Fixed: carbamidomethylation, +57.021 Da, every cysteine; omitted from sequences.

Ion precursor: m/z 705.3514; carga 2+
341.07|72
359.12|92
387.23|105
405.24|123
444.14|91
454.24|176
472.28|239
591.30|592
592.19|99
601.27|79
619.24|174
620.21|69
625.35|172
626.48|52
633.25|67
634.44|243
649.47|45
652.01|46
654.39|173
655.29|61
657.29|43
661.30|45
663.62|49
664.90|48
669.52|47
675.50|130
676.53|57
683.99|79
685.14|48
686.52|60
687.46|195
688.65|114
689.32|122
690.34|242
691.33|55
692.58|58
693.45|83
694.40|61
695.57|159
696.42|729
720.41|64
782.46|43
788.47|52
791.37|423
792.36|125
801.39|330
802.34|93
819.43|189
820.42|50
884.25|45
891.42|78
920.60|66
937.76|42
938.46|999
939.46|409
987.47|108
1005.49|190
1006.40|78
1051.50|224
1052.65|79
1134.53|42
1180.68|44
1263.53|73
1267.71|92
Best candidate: AASEIFTVWEEK, 0.99
Modifications: none; Formula: C65H96N14O21; Share of listed intensity explained: 75%; Bonds covered: 10 of 11; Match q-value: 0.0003; Residues the ladder does not order: none
Peak labels: 341.07 is b4-H2O, 359.12 is b4, 387.23 is y3-H2O or y6-H2O++, 405.24 is y3, 454.24 is b5-H2O, 472.28 is b5, 591.30 is y4, 592.19 is y4 isotope, 601.27 is b6-H2O, 619.24 is b6, 620.21 is b6 isotope, 625.35 is y10-H2O++, 634.44 is y10++, 690.34 is y5, 691.33 is y5 isotope, 696.42 is p-H2O++, 720.41 is b7, 791.37 is y6, 792.36 is y6 isotope, 801.39 is b8-H2O, 802.34 is b8-H2O isotope, 819.43 is b8, 820.42 is b8 isotope, 938.46 is y7, 939.46 is y7 isotope, 987.47 is b9-H2O, 1005.49 is b9, 1006.40 is b9 isotope, 1051.50 is y8, 1052.65 is y8 isotope, 1134.53 is b10, 1180.68 is y9, 1263.53 is b11, 1267.71 is y10

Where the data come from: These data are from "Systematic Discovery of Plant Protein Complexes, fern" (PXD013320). Source species: Ceratopteris richardii. Recorded for this sample: run type: fraction series; material: frond extract; extract: native extract, size exclusion chromatography. Enzymatic digestion was performed using trypsin. Tandem mass spectra were obtained on Orbitrap Fusion. The fragment scans are low resolution (about ±0.5 m/z).